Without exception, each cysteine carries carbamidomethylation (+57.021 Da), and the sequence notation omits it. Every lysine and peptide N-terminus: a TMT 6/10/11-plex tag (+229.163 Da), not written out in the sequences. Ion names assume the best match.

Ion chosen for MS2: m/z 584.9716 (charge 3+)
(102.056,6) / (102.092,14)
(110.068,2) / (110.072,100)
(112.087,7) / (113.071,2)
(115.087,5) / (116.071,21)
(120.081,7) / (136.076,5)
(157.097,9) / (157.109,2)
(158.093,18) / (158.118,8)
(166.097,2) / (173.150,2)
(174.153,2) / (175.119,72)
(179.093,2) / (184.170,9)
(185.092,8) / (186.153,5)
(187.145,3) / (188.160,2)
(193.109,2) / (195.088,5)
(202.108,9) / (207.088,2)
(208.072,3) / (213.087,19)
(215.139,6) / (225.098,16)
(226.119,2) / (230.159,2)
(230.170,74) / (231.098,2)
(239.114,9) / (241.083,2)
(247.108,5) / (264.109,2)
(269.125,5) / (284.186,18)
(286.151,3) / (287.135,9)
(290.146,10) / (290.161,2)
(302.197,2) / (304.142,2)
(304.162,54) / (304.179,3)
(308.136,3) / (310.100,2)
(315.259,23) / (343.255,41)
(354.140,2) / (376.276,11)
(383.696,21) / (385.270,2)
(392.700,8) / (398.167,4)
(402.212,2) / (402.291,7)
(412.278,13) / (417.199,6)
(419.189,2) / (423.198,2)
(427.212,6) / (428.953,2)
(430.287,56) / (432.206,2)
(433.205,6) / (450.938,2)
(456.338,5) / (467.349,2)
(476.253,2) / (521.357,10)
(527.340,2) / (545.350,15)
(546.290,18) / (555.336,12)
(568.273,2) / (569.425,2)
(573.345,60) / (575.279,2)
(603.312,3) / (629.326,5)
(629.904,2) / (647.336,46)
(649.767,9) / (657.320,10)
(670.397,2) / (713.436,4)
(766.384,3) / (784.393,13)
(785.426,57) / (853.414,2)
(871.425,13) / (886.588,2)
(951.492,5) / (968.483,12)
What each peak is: 175.119 -> y1+, 304.162 -> y2+, 433.205 -> y3+, 546.290 -> y4+, 647.336 -> y5+, 784.393 -> y6+, 392.700 -> y6++, 871.425 -> y7+, 968.483 -> y8+, 343.255 -> b1+, 430.287 -> b2+, 573.345 -> b3+, 670.397 -> b4+, 785.426 -> b5+, 157.109 -> y1-H2O+, 158.093 -> y1-NH3+, 286.151 -> y2-H2O+, 287.135 -> y2-NH3+, 629.326 -> y5-H2O+, 766.384 -> y6-H2O+, 383.696 -> y6-H2O++, 853.414 -> y7-H2O+, 427.212 -> y7-H2O++, 412.278 -> b2-H2O+, 555.336 -> b3-H2O+, 951.492 -> b7-H2O+, 315.259 -> a1+, 402.291 -> a2+, 545.350 -> a3+, 157.097 -> PS-CO internal, 185.092 -> PS internal, 187.145 -> TL-CO internal, 207.088 -> SH-H2O internal, 213.087 -> PD internal, 215.139 -> TL internal, 225.098 -> SH internal, 231.098 -> SE[Methyl] internal, 239.114 -> HT internal, 423.198 -> PSHT internal, 102.056 -> imm(E), 110.072 -> imm(H), 112.087 -> imm(R-NH3), 230.170 -> whole tag
Possible sequences:
1) LSE[Methyl]PDPSHTLEER, fairly confident
Chemical formula: C72[13C]4H122N19[15N]O27
Mass error: +2.1 ppm
Explained intensity: 77%
Observed mass: 1751.893 Da

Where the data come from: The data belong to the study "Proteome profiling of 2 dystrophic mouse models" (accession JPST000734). The sample was taken from Mus musculus. Experimental condition: strain: C57BL/6 background; material: tibialis anterior muscle; health: mixed: healthy and Duchenne muscular dystrophy models; time: 80 weeks of age; multiplexed genotypes: wild type, mdx, mdx52 (3 mice each); fraction: IEF fraction 57. The enzyme used for digestion was trypsin. The spectra come from Q Exactive, and fragmentation was by HCD.